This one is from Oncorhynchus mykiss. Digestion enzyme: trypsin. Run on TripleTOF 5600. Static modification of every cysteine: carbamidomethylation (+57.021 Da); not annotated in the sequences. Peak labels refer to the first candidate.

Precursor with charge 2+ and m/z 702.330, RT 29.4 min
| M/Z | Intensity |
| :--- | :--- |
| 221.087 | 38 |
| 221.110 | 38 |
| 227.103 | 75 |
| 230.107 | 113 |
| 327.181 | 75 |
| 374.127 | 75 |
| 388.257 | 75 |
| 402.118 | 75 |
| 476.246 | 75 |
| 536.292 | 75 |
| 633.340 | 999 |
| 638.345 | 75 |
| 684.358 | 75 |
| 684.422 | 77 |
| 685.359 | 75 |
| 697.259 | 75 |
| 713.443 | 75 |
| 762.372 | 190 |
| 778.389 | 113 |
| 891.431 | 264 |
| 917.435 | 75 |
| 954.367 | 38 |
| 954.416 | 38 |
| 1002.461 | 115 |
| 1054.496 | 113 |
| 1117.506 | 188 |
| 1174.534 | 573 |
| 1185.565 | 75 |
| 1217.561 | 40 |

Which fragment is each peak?
* 227.103 = internal PE
* 536.292 = y4
* 633.340 = y5
* 762.372 = y6
* 891.431 = y7
* 1002.461 = y8-H2O
* 1117.506 = y9
* 1174.534 = y10

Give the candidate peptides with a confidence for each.
1. TQGPEEEPPTYR - 0.99

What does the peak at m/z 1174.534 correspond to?
The ion y10 accounts for m/z 1174.534: the last 10 residues (GPEEEPPTYR), charge 1+.

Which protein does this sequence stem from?
Cation-dependent mannose-6-phosphate receptor (m6pr, A0A8C7RZK7), residues 249 to 260 (other genes whose proteins hold it: 3).

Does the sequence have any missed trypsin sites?
None.